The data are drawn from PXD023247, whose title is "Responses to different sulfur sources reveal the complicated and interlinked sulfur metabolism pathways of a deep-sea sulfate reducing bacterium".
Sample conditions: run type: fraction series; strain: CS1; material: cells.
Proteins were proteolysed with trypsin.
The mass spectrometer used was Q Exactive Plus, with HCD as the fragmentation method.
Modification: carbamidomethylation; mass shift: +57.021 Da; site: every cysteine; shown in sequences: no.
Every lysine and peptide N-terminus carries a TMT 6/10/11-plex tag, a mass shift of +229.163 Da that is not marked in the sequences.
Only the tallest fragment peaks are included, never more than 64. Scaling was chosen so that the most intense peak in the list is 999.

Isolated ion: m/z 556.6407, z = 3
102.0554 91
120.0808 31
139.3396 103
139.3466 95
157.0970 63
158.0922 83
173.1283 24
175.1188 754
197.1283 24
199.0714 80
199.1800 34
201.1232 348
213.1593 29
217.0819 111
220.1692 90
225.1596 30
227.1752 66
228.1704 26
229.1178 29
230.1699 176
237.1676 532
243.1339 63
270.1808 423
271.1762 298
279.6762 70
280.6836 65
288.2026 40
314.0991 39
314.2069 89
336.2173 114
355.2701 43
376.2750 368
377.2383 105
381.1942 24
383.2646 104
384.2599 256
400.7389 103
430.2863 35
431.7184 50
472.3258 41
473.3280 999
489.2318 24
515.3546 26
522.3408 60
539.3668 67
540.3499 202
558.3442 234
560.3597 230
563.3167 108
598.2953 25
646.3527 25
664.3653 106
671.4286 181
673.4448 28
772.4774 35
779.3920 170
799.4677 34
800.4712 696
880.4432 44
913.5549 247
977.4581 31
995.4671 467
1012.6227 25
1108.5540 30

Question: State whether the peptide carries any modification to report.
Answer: No modifications to list.

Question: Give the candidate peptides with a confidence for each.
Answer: FWTDTDLSPK (confidence 99%)

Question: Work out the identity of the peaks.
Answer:
* 120.0808 = imm F
* 230.1699 = cleaved tag
* 237.1676 = y2 2+
* 280.6836 = y3 2+
* 376.2750 = y1
* 377.2383 = b1
* 473.3280 = y2
* 560.3597 = y3
* 563.3167 = b2
* 664.3653 = b3
* 673.4448 = y4
* 779.3920 = b4
* 880.4432 = b5
* 977.4581 = b6-H2O
* 995.4671 = b6
* 1108.5540 = b7

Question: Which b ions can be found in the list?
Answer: b1, b2, b3, b4, b5, b6 and b7.